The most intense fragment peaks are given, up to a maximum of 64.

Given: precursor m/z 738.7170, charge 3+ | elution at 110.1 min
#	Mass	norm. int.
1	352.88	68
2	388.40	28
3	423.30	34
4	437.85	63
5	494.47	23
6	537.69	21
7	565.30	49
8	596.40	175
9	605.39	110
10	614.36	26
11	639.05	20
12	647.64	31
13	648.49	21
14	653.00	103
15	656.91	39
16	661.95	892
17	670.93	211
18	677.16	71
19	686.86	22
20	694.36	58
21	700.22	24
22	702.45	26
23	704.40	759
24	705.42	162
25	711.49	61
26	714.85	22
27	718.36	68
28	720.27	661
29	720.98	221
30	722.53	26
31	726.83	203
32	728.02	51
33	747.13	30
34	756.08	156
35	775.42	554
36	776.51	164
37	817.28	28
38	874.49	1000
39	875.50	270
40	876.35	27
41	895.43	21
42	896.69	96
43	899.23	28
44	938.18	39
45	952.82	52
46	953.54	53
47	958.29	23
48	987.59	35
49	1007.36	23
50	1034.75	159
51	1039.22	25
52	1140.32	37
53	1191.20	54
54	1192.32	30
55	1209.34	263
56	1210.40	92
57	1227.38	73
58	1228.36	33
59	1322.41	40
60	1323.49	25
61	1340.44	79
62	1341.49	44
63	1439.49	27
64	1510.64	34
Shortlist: {"GVFNFEDETTSIVAPAILYK": "near certain, 99%"}
PTMs: none; Formula: C103H156N22O32; Theoretical neutral mass: 2213.1256 Da; Precursor mass error: +1.6 ppm; Explained intensity: 73%; Taxon: Pisum sativum; Neutral mass: 2213.129 Da; Residues the ladder does not order: G1-F5, E6-E8, P15-I17, L18-Y19
Peaks accounted for: 423.30: y3, 437.85: y8^2+, 494.47: y9^2+, 537.69: y10^2+, 565.30: b5, 605.39: b11-H2O^2+, 614.36: b11^2+, 639.05: y12^2+, 661.95: b12-H2O^2+, 670.93: b12^2+, 704.40: y6, 705.42: y6 isotope, 720.27: b13^2+, 756.08: b14^2+, 775.42: y7, 776.51: y7 isotope, 874.49: y8, 875.50: y8 isotope, 896.69: b17^2+, 987.59: y9, 1034.75: b19^2+, 1140.32: b10, 1227.38: b11, 1228.36: b11 isotope, 1340.44: b12, 1341.49: b12 isotope, 1439.49: b13, 1510.64: b14

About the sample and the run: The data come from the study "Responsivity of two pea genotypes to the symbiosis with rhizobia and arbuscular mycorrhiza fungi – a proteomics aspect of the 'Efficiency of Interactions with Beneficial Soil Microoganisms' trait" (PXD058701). This one is from Lathyrus oleraceus. Experimental condition: strain: k-3358 (low responsive); material: root; treatment: non-inoculated control; time: 4 weeks growth; medium: non-sterile soil. Protein cleavage by trypsin. Spectra were recorded on LTQ Orbitrap using CID fragmentation. Fragment m/z values are accurate only to about 0.5.